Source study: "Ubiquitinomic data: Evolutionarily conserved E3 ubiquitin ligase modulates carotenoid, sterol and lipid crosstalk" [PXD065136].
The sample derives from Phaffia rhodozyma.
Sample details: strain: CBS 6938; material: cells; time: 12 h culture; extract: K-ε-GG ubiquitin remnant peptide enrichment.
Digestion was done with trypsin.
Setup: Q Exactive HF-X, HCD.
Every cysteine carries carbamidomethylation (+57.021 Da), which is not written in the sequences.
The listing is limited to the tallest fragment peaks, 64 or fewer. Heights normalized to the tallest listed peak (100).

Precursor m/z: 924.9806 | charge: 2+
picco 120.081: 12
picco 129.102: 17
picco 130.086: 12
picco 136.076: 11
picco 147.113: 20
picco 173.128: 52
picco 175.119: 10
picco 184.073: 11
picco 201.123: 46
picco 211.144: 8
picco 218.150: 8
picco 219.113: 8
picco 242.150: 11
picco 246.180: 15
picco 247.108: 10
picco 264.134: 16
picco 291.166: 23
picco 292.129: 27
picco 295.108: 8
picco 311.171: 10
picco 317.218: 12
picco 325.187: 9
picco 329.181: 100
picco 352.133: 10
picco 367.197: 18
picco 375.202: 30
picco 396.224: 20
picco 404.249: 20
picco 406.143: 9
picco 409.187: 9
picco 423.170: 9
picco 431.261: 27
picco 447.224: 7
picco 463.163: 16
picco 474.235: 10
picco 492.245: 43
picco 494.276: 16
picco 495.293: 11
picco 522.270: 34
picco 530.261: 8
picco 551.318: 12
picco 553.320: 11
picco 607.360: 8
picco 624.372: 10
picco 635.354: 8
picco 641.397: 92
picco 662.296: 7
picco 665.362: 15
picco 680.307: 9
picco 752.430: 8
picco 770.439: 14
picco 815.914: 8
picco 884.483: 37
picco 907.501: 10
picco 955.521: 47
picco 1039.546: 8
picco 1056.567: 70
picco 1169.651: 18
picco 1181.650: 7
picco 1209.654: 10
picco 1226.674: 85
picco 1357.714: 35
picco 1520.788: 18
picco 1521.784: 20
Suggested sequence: SLQYMGLTANEPINAVK 99%
Elemental formula: C81H133N21O26S; Theoretical neutral mass: 1847.9451 Da; Error: +0.8 ppm; Bond coverage: 14 of 16; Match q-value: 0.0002; Protein: 3-isopropylmalate dehydratase (A0A0F7SJE7); Neutral mass: 1847.947 Da; Stretches of unproven order: S1-L2, P12-I13
Marked peaks: b3 (329.181); y6 (641.397); y12 (1226.674); y10 (1056.567); a2 (173.128); y9 (955.521); b2 (201.123); b4 (492.245); y8 (884.483); y13 (1357.714); internal-QY (292.129); y4 (431.261); y1 (147.113); internal-PINA (396.224); y14 M+1 (1521.784); y11 (1169.651); y14 (1520.788); y1-H2O (129.102); internal-QY-CO (264.134); y2 (246.180); y7 (770.439); y1-NH3 (130.086); y3 (317.218); imm Y (136.076); internal-PINAV (495.293); internal-LQ (242.150); internal-YMG (352.133); b4-H2O (474.235); y6-NH3 (624.372); b3-H2O (311.171); y12-NH3 (1209.654); b6 (680.307); internal-QYM (423.170); internal-PIN (325.187); y15-H2O++ (815.914); y10-NH3 (1039.546); internal-PI (211.144); internal-YM (295.108); y7-H2O (752.430); b6-H2O (662.296)